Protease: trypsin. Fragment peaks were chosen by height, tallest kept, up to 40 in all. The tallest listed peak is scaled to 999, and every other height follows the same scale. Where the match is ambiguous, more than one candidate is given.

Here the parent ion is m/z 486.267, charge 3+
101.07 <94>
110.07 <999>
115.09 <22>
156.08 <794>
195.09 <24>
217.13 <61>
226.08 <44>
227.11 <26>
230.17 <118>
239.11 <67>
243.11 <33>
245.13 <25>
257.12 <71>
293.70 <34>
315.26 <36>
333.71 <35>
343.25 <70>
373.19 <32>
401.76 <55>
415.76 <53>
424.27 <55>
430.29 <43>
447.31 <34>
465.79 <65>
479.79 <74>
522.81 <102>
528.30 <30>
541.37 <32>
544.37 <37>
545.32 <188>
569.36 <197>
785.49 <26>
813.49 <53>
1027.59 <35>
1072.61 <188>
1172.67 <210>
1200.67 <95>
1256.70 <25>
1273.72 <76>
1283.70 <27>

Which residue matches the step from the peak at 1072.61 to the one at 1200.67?
The spacing of 128.06 matches glutamine (Q), whose residue mass is 128.06.

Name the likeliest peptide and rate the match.
1. (tmt)-LSRPFQNQTH (99%)

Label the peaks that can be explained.
101.07: Q immonium, 110.07: H immonium, 156.08: y1, 217.13: internal PF-CO, 230.17: intact tag, 239.11: y2-H2O, 243.11: internal QN, 245.13: internal PF, 257.12: y2, 293.70: b3^2, 315.26: a1, 333.71: b4-NH3^2, 343.25: b1, 373.19: internal PFQ, 415.76: b5^2, 430.29: b2, 479.79: b6^2, 528.30: b7-NH3^2, 569.36: b3-NH3, 813.49: b5-NH3, 1072.61: b7, 1172.67: a8, 1200.67: b8, 1283.70: b9-H2O

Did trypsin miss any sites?
Count: 0.

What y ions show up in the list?
y1 and y2.

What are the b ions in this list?
b1, b2, b3, b5, b6, b7 and b8.